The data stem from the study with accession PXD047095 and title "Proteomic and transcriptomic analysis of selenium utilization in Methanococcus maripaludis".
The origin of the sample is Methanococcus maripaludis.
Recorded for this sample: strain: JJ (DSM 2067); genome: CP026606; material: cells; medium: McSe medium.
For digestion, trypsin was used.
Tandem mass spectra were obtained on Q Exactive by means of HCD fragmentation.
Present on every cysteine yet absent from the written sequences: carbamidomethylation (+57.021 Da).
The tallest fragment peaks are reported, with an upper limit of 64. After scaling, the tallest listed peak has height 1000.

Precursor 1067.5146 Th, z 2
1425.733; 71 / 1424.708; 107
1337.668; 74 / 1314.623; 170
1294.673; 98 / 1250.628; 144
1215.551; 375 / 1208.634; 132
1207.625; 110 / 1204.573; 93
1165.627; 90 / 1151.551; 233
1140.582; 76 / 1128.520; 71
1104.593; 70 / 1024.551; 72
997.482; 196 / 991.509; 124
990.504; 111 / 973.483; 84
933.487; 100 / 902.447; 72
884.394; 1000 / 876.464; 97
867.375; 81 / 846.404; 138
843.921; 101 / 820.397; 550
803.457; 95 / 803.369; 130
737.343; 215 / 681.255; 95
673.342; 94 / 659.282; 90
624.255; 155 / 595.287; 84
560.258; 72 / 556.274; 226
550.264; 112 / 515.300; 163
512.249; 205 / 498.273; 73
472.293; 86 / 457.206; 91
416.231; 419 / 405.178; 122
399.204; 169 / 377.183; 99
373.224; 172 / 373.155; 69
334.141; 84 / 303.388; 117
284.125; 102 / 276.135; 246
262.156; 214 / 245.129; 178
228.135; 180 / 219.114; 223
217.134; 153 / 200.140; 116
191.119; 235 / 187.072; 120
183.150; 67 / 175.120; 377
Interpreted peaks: y7 = 884.394 | b7 = 820.397 | internal PFK[Carbamyl] = 416.231 | y10 = 1215.551 | b3 = 276.135 | a2 = 191.119 | y10-CH4SO = 1151.551 | b2 = 219.114 | internal PQM[Oxidation]HNL = 737.343 | y4 = 512.249 | y8 = 997.482 | y11 = 1314.623 | internal PFK[Carbamyl]V = 515.300 | internal PQM[Oxidation]HN = 624.255 | b11 = 1250.628 | b7-NH3 = 803.369 | b4 = 405.178 | internal GEP = 284.125 | y8-CH4SO = 933.487 | a4 = 377.183 | y5 = 659.282 | internal FGE = 334.141 | y5-CH4SO = 595.287 | y7-NH3 = 867.375 | b8-NH3 = 902.447 | y9 = 1128.520 | internal PQM[Oxidation] = 373.155
Shortlist:
#1 AFGEPFK[Carbamyl]VSMLPQM[Oxidation]HNLE - 90%
Precursor mass error: +5.8 ppm
Backbone bonds with an ion: 10 of 17
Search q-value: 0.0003
From protein: Uracil phosphoribosyltransferase (upp, Q6LZE9)
Measured neutral mass: 2133.015 Da